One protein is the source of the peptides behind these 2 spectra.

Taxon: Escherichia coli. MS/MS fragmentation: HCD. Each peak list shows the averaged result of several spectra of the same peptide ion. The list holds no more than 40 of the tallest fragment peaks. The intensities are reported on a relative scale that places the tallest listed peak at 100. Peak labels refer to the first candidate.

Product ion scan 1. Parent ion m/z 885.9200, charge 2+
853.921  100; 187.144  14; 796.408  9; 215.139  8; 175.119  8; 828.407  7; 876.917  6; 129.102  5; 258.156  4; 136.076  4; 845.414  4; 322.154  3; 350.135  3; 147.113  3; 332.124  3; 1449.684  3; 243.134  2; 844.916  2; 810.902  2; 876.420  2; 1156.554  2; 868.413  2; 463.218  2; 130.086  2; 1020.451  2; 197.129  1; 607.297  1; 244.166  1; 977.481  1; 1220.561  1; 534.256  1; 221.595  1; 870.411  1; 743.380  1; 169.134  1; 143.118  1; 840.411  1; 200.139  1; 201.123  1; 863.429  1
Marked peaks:
y1	175.119
y2	322.154
y4	607.297
y14(2+)	828.407
b3	350.135
b4	463.218
b5	534.256
b13	1449.684
y2-CH4SO	258.156
y6-CH4SO	743.380
y8-NH3	1020.451
y10-NH3	1220.561
y14-CH4SO(2+)	796.408
b3-H2O	332.124
precursor-CH4SO(2+)	853.921
precursor-H2O(2+)	876.917
Best match: DSFLASLTEAEREM[+15.9949]R
ID confidence: secure, 99%

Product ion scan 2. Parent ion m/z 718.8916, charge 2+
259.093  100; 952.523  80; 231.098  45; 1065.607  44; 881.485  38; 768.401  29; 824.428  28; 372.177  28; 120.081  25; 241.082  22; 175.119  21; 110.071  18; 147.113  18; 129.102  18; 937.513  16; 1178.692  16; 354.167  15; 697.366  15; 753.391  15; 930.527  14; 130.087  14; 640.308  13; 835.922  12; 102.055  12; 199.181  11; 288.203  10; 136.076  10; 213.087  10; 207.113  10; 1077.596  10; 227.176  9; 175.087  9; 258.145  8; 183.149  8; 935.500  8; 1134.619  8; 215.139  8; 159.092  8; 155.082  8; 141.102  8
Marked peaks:
y6	697.366
y7	768.401
y8	881.485
y9	952.523
y10	1065.607
y11	1178.692
b2	259.093
b3	372.177
y9-NH3	935.500
b2-H2O	241.082
a1	102.055
a2	231.098
LL-CO internal	199.181
LL internal	227.176
imm. F	120.081
Best match: EELLAIAPVFGQK plus a sodium ion in place of a proton (+21.982 Da), site not determined
ID confidence: secure, 99%

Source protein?
Stringent starvation protein A (sspA, P0ACA3).

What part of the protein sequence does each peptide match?
EELLAIAPVFGQK (134-146), DSFLASLTEAEREMR (194-208).

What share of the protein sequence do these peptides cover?
covered=28; length=212 residues; coverage=13%